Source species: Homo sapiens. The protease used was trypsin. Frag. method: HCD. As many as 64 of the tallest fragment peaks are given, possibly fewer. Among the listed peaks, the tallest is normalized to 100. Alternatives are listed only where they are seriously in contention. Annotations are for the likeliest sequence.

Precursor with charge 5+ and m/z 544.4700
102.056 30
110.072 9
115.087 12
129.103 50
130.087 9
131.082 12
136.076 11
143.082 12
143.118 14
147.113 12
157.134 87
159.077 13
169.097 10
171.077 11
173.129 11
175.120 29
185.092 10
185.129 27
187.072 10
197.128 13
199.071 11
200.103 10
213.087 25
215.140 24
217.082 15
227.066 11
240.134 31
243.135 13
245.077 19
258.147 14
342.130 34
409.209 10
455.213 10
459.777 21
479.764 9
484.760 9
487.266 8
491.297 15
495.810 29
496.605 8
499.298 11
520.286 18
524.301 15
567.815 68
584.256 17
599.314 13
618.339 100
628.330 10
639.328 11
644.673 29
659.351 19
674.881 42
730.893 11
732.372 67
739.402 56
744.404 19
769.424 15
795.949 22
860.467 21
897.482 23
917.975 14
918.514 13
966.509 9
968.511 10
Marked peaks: 175.12: y(1)+ +R; 491.30: y(4)+ +TSK; 459.78: y(8)++; 524.30: y(9)++ +E; 567.82: y(10)++ +S; 618.34: y(11)++ +T; 674.88: y(12)++ +I; 739.40: y(13)++ +E; 795.95: y(14)++ +I; 860.47: y(15)++ +E; 917.98: y(16)++ +D; 966.51: y(17)++ +P; 644.67: y(17)+++; 185.13: b(2)+ +AI; 730.89: y(13)-NH3++; 157.13: a(2)+; 159.08: int EG-CO; 185.09: int PD-CO; 187.07: int EG; 197.13: int IT-H2O; 199.07: int SE-H2O; 213.09: int PD; 215.14: int IT; 217.08: int SE; 227.07: int ED-H2O; 243.14: int IE; 245.08: int ED; 342.13: int PDE; 455.21: int PDEI; 584.26: int PDEIE; 102.06: Imm-E
Peptide call: AIEDEGGNPDEIEITSEGNKKTSKR isolated at M+1 (prob. 0.85)
Chemical formula: C111H185N33O46; Theoretical neutral mass: 2716.3151 Da; Matched intensity: 61%; Cleavages seen: 13 of 24; Taxon: Homo sapiens; Residues the ladder does not order: A1-I2, E3-N8, G18-K21, T22-K24